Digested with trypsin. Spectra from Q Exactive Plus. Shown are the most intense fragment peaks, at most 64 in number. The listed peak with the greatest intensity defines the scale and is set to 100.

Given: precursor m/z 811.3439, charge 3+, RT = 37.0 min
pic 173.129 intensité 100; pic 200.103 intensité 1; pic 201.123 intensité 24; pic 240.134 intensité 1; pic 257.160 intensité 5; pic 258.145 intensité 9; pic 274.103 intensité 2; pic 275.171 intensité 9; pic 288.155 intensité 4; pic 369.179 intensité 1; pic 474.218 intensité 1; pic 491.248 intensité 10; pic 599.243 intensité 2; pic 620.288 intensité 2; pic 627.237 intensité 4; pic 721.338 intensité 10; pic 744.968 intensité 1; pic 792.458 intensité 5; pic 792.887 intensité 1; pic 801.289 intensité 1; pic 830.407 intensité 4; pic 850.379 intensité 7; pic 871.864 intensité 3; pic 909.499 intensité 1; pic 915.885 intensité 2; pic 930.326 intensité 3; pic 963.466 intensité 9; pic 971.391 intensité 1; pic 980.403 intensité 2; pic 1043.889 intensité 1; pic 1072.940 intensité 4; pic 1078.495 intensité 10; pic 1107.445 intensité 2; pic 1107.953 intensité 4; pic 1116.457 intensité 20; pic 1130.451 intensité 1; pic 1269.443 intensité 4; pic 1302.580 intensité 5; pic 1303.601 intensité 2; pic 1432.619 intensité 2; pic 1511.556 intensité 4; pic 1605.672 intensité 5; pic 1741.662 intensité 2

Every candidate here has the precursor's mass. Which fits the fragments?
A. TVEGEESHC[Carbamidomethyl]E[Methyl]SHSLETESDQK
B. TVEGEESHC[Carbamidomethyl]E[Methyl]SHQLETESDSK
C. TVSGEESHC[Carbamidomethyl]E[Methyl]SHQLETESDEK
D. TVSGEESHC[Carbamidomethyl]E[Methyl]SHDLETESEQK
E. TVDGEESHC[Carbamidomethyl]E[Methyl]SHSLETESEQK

D - TVSGEESHC[Carbamidomethyl]E[Methyl]SHDLETESEQK. Matched ions (b and y): 3 for A, 2 for B, 10 for C, 17 for D and 9 for E.

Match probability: 90%
Marked peaks: 173.129 = a2 | 201.123 = b2 | 257.160 = y2-H2O | 258.145 = y2-NH3 | 274.103 = internal-SGE | 275.171 = y2 | 288.155 = b3 | 474.218 = b5 | 491.248 = y4 | 620.288 = y5 | 721.338 = y6 | 850.379 = y7 | 871.864 = y14^2 | 963.466 = y8 | 971.391 = b17^2 | 1072.940 = y18^2 | 1078.495 = y9 | 1107.445 = y19-H2O^2 | 1107.953 = y19-NH3^2 | 1116.457 = y19^2 | 1130.451 = b10 | 1302.580 = y11 | 1605.672 = y13